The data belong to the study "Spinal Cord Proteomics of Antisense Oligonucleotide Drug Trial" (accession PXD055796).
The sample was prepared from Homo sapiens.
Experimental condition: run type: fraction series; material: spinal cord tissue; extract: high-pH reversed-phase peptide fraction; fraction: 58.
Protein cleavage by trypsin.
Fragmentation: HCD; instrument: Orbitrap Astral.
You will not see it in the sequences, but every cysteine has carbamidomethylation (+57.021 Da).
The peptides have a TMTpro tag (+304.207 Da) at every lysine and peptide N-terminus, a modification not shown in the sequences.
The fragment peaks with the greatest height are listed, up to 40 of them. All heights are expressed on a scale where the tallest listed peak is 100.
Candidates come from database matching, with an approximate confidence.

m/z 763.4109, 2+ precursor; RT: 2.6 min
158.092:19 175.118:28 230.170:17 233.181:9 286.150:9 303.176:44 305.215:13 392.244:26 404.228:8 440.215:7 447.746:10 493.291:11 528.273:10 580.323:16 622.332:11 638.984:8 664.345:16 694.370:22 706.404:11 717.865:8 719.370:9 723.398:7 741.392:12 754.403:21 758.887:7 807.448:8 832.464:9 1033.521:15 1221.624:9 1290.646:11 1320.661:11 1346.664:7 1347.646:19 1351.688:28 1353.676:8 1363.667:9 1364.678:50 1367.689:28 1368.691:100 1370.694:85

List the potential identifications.
STSNISSLEGAR (prob. 99%)

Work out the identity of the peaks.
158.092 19 y1-NH3
175.118 28 y1
230.170 17 ?
233.181 9 ?
286.150 9 y3-NH3
303.176 44 y3
305.215 13 intact tag
392.244 26 b1
404.228 8 ?
440.215 7 ?
447.746 10 ?
493.291 11 b2
528.273 10 y5-NH3
580.323 16 b3
622.332 11 ?
638.984 8 ?
664.345 16 ?
694.370 22 b4
706.404 11 ?
717.865 8 ?
719.370 9 y7
723.398 7 ?
741.392 12 ?
754.403 21 parent-H2O 2+
758.887 7 ?
807.448 8 b5
832.464 9 ?
1033.521 15 y10
1221.624 9 ?
1290.646 11 ?
1320.661 11 ?
1346.664 7 ?
1347.646 19 ?
1351.688 28 b11
1353.676 8 ?
1363.667 9 ?
1364.678 50 ?
1367.689 28 ?
1368.691 100 ?
1370.694 85 ?

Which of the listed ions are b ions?
b1, b2, b3, b4, b5 and b11.

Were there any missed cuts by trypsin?
No.